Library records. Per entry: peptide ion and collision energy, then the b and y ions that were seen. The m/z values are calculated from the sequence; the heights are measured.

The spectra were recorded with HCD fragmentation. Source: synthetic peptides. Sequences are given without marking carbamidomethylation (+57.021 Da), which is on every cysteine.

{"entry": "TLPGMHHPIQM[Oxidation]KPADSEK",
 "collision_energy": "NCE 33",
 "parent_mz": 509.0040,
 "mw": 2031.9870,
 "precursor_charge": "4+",
 "peak_list": [[147.113,19,"y1"],[215.139,38,"b2"],[323.656,16,"y6++"],[363.187,13,"y3"],[420.539,18,"b11+++"],[420.548,18,"y11+++"],[606.959,25,"y16+++"],[630.319,28,"y11++"],[646.304,100,"y6"],[774.399,21,"y7"]]}

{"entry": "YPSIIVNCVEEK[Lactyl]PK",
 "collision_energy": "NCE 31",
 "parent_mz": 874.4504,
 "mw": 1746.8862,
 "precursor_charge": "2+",
 "peak_list": [[147.113,100,"y1"],[244.166,50,"y2"],[261.123,26,"b2"],[348.155,15,"b3"],[444.282,18,"y3"],[461.239,19,"b4"],[574.324,13,"b5"],[587.792,4,"y9++"],[673.392,10,"b6"],[702.367,8,"y5"],[801.435,4,"y6"],[1174.577,6,"y9"]]}

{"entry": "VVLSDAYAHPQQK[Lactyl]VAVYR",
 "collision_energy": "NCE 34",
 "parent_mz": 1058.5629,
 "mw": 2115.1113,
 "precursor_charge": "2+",
 "peak_list": [[175.119,30,"y1"],[199.144,16,"b2"],[338.182,10,"y2"],[956.484,10,"b9"],[1160.642,100,"y9"],[1297.701,24,"y10"],[1368.738,21,"y11"],[1804.898,8,"y15"]]}

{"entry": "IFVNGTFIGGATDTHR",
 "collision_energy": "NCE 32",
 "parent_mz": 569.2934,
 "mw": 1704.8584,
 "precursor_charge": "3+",
 "peak_list": [[156.593,1,"y2++"],[175.119,27,"y1"],[207.116,3,"y3++"],[261.160,56,"b2"],[264.630,2,"y4++"],[312.178,20,"y2"],[315.154,9,"y5++"],[350.672,1,"y6++"],[360.228,3,"b3"],[379.183,2,"y7++"],[407.694,9,"y8++"],[413.226,25,"y3"],[464.236,5,"y9++"],[528.253,10,"y4"],[531.293,1,"b5"],[537.770,5,"y10++"],[588.294,7,"y11++"],[616.805,5,"y12++"],[629.300,21,"y5"],[632.340,3,"b6"],[673.826,11,"y13++"],[700.337,9,"y6"],[723.360,3,"y14++"],[757.359,17,"y7"],[796.894,2,"y15++"],[814.380,100,"y8"],[927.464,26,"y9"],[1006.536,1,"b10"],[1074.533,10,"y10"],[1175.580,2,"y11"],[1232.602,2,"y12"],[1346.645,2,"y13"]]}

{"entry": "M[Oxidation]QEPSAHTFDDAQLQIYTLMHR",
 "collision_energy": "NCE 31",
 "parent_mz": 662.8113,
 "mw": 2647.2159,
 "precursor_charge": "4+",
 "peak_list": [[156.593,1,"y2++"],[175.119,100,"y1"],[274.143,2,"y6+++"],[276.101,34,"b2"],[329.179,36,"y5++"],[399.166,5,"b7++"],[405.144,17,"b3"],[410.710,14,"y6++"],[443.218,31,"y3"],[449.690,1,"b8++"],[467.252,3,"y7++"],[531.282,2,"y8++"],[556.302,30,"y4"],[580.737,1,"b10++"],[584.291,6,"y14+++"],[638.251,11,"b11++"],[657.350,37,"y5"],[660.266,3,"b6"],[673.770,20,"b12++"],[687.372,6,"y11++"],[737.799,34,"b13++"],[797.325,6,"b7"],[802.398,3,"y13++"],[820.413,90,"y6"],[834.401,2,"y21+++"],[858.370,9,"b15++"],[898.372,2,"b8"],[914.912,3,"b16++"],[933.497,33,"y7"],[994.986,1,"y16++"],[1061.556,21,"y8"],[1103.510,1,"b19++"],[1122.547,2,"y19++"],[1174.640,1,"y9"],[1474.590,4,"b13"]]}

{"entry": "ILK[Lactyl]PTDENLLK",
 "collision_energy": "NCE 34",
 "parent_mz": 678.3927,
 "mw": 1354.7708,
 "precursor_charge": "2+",
 "peak_list": [[147.113,12,"y1"],[227.175,10,"b2"],[260.197,4,"y2"],[373.281,2,"y3"],[427.292,24,"b3"],[465.251,5,"y8++"],[487.324,5,"y4"],[565.309,12,"y9++"],[616.366,5,"y5"],[731.393,3,"y6"],[832.441,9,"y7"],[929.494,100,"y8"],[983.504,2,"b8"],[1129.610,17,"y9"]]}

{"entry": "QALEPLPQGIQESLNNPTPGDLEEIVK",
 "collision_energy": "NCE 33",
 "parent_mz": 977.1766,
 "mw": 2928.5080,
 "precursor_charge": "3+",
 "peak_list": [[147.113,29,"y1"],[200.103,21,"b2"],[246.181,8,"y2"],[313.187,42,"b3"],[442.230,31,"b4"],[500.271,28,"y9++"],[539.282,19,"b5"],[599.322,9,"y11++"],[652.366,36,"b6"],[730.435,24,"y6"],[934.499,13,"b9"],[999.536,100,"y9"],[1100.583,19,"y10"],[1139.582,14,"y21++"],[1197.636,97,"y11"],[1311.679,14,"y12"],[1425.722,23,"y13"]]}

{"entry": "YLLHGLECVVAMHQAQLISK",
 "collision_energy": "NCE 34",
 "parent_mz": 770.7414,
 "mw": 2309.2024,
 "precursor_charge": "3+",
 "peak_list": [[147.113,58,"y1"],[234.145,100,"y2"],[277.155,68,"b2"],[347.229,24,"y3"],[460.313,10,"y4"],[462.767,23,"y8++"],[493.742,18,"b8++"],[527.298,24,"b4"],[543.276,32,"b9++"],[563.805,9,"y10++"],[584.319,13,"b5"],[659.409,29,"y6"],[762.379,19,"b13++"],[787.467,43,"y7"],[826.446,19,"b7"],[861.926,29,"b15++"],[892.463,31,"y16++"],[924.526,62,"y8"],[925.956,58,"b16++"],[960.993,58,"y17++"],[982.498,26,"b17++"],[986.476,35,"b8"],[1055.567,40,"y9"],[1085.545,44,"b9"],[1126.604,55,"y10"],[1184.613,15,"b10"],[1225.672,22,"y11"],[1255.650,42,"b11"],[1386.691,22,"b12"]]}

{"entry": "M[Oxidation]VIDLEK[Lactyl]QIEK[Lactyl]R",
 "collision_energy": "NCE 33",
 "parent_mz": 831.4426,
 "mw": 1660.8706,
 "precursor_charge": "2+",
 "peak_list": [[175.119,57,"y1"],[247.111,47,"b2"],[360.195,33,"b3"],[375.235,30,"y2"],[475.222,20,"b4"],[504.278,37,"y3"],[617.362,20,"y4"],[745.420,22,"y5"],[945.536,51,"y6"],[1074.579,52,"y7"],[1187.663,30,"y8"],[1302.690,100,"y9"],[1415.774,66,"y10"]]}

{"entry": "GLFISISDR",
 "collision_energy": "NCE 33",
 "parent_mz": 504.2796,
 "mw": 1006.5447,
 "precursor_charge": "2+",
 "peak_list": [[171.113,14,"b2"],[175.119,26,"y1"],[290.146,3,"y2"],[318.181,20,"b3"],[377.178,9,"y3"],[490.262,16,"y4"],[577.294,100,"y5"],[690.378,42,"y6"],[837.446,29,"y7"]]}

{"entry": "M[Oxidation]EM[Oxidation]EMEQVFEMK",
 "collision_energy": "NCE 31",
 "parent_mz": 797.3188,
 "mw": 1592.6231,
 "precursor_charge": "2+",
 "peak_list": [[147.113,100,"y1"],[277.085,61,"b2"],[278.153,74,"y2"],[391.199,20,"y6++"],[407.196,40,"y3"],[424.121,31,"b3"],[521.241,12,"y8++"],[553.163,22,"b4"],[554.264,96,"y4"],[653.333,44,"y5"],[659.280,10,"y10++"],[684.204,8,"b5"],[781.391,45,"y6"],[813.246,15,"b6"],[910.434,61,"y7"],[941.305,8,"b7"],[1041.474,55,"y8"],[1170.517,27,"y9"],[1316.484,5,"b10"],[1317.552,12,"y10"],[1446.595,2,"y11"]]}

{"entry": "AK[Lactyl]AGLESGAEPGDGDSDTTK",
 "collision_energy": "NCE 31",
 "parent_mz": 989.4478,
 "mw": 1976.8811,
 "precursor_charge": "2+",
 "peak_list": [[147.113,20,"y1"],[248.160,7,"y2"],[272.160,35,"b2"],[343.198,29,"b3"],[349.208,5,"y3"],[400.219,31,"b4"],[464.235,6,"y4"],[513.303,16,"b5"],[551.267,13,"y5"],[628.294,1,"b13++"],[642.346,12,"b6"],[666.294,3,"y6"],[723.316,35,"y7"],[729.378,9,"b7"],[786.399,6,"b8"],[838.342,7,"y8"],[857.436,9,"b9"],[895.364,1,"y9"],[986.479,7,"b10"],[992.417,100,"y10"],[1121.459,15,"y11"],[1192.496,13,"y12"],[1249.518,19,"y13"],[1255.580,2,"b13"],[1336.550,28,"y14"],[1465.593,5,"y15"],[1635.698,10,"y17"],[1706.735,4,"y18"]]}

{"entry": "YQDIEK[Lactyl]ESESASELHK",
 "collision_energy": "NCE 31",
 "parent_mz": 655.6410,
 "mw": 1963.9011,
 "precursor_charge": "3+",
 "peak_list": [[147.113,76,"y1"],[284.172,55,"y2"],[292.129,79,"b2"],[307.169,4,"y5++"],[386.203,7,"y7++"],[397.256,23,"y3"],[407.156,100,"b3"],[425.203,52,"b6++"],[520.240,36,"b4"],[526.298,25,"y4"],[533.240,9,"b8++"],[558.762,17,"y10++"],[613.330,32,"y5"],[649.283,15,"b5"],[658.820,50,"y11++"],[684.367,55,"y6"],[723.341,37,"y12++"],[771.400,75,"y7"],[779.883,8,"y13++"],[837.397,31,"y14++"],[841.376,2,"b14++"],[849.399,15,"b6"],[900.442,40,"y8"],[901.426,7,"y15++"],[978.441,6,"b7"],[987.474,56,"y9"],[1065.474,12,"b8"],[1116.517,45,"y10"],[1316.633,6,"y11"],[1445.675,11,"y12"]]}

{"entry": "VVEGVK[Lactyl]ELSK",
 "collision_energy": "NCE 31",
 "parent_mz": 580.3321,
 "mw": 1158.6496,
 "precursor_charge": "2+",
 "peak_list": [[147.113,15,"y1"],[199.144,76,"b2"],[234.145,16,"y2"],[338.697,3,"y5++"],[347.229,17,"y3"],[385.208,8,"b4"],[388.232,2,"y6++"],[407.221,3,"b7++"],[416.742,1,"y7++"],[463.763,1,"b8++"],[476.271,20,"y4"],[481.264,1,"y8++"],[484.277,2,"b5"],[676.388,35,"y5"],[684.393,2,"b6"],[775.456,7,"y6"],[832.477,57,"y7"],[961.520,100,"y8"],[1060.589,15,"y9"]]}